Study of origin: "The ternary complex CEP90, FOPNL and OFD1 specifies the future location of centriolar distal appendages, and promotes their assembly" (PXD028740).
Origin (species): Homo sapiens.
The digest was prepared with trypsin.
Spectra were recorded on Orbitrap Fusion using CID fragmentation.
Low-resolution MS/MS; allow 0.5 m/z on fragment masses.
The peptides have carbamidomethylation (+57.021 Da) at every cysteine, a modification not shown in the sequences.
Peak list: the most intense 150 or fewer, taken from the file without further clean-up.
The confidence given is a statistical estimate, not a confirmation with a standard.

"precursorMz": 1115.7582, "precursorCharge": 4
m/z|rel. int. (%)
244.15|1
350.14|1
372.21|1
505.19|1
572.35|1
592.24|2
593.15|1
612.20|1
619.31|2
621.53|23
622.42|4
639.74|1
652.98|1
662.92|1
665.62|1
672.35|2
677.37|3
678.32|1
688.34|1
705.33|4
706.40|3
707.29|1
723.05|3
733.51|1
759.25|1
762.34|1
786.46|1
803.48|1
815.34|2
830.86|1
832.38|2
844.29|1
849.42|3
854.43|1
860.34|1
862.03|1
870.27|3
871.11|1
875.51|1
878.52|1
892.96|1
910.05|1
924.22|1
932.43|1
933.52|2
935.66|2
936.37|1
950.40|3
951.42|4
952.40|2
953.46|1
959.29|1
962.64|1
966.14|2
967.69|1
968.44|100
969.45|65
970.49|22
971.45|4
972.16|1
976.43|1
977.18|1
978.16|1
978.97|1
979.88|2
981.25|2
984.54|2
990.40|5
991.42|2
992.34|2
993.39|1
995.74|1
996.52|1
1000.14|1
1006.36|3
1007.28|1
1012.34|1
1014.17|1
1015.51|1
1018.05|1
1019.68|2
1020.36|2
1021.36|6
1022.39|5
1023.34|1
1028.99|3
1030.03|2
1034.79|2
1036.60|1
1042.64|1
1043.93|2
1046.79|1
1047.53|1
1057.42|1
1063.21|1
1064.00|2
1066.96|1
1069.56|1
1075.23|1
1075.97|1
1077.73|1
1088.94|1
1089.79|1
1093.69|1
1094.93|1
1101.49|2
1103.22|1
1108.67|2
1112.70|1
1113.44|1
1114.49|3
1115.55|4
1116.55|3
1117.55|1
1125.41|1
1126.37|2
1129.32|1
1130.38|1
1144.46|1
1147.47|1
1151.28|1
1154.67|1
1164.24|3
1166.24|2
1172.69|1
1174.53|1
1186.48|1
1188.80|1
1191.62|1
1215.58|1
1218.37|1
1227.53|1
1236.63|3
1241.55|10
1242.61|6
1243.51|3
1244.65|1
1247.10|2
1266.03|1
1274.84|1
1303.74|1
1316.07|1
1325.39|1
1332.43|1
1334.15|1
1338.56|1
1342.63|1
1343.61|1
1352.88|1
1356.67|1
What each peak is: 968.44 y8, 969.45 y8 iso1, 621.53 b11 2+, 1241.55 b11 or y21 2+, 951.42 y8-NH3, 950.40 y8-H2O, 619.31 y5, 952.40 y8-NH3 iso1
Plausible peptides:
* LQAFMTYSSDPATPSPHFYSCRISGSKSLCDFDSTEEIK (probable)
Modified residues: only the fixed ones | Error: -1.0 ppm | Explained intensity: 47% | Backbone bonds with an ion: 3 of 38 | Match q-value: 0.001 | Protein's organism: Homo sapiens